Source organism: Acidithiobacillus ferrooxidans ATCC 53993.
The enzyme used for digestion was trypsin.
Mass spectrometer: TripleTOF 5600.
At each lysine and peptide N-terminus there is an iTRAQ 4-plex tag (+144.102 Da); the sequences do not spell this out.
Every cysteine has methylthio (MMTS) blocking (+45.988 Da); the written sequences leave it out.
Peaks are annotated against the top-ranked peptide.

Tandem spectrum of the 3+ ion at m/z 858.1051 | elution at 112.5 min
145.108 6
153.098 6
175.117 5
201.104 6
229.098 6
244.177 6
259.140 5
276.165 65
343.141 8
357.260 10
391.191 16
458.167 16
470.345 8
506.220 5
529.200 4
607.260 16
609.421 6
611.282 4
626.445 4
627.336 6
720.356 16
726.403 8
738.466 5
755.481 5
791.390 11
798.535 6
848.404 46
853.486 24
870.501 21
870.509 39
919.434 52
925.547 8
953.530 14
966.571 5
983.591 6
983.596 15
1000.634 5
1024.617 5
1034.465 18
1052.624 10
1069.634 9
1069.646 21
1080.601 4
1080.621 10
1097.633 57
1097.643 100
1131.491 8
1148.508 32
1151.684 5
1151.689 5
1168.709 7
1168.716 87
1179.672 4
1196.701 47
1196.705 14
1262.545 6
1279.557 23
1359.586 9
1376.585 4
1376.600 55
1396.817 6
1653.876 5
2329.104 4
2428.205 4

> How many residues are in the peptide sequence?
Number of residues: 22.

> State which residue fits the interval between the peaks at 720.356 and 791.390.
The step is 71.034; alanine (A) has residue mass 71.037 and matches it.

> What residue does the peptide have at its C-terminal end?
Arginine (R).

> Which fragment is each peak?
{"intact tag": 145.108, "y1": 175.117, "internal PM-CO": 201.104, "internal PM": 229.098, "b1": 244.177, "y2-NH3": 259.140, "y2": 276.165, "internal PMN": 343.141, "b2": 357.260, "y3": 391.191, "internal PMND": 458.167, "b3": 470.345, "y4": 506.220, "internal PMNDA": 529.200, "y5": 607.260, "b4-NH3": 609.421, "b4": 626.445, "y6": 720.356, "b5-NH3": 738.466, "b5": 755.481, "y7": 791.390, "y8": 848.404, "b6-NH3": 853.486, "b6": 870.509, "y9": 919.434, "b7-NH3": 966.571, "b7": 983.596, "y10": 1034.465, "a8": 1069.646, "b8-NH3": 1080.621, "b8": 1097.643, "y11-NH3": 1131.491, "y11": 1148.508, "a9": 1168.709, "b9-NH3": 1179.672, "b9": 1196.705, "y12-NH3": 1262.545, "y12": 1279.557, "y13-NH3": 1359.586, "y13": 1376.600, "b13": 1653.876, "y21": 2329.104}

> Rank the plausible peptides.
1. VLIREDLNVPMNDAGAITDDTR, 99%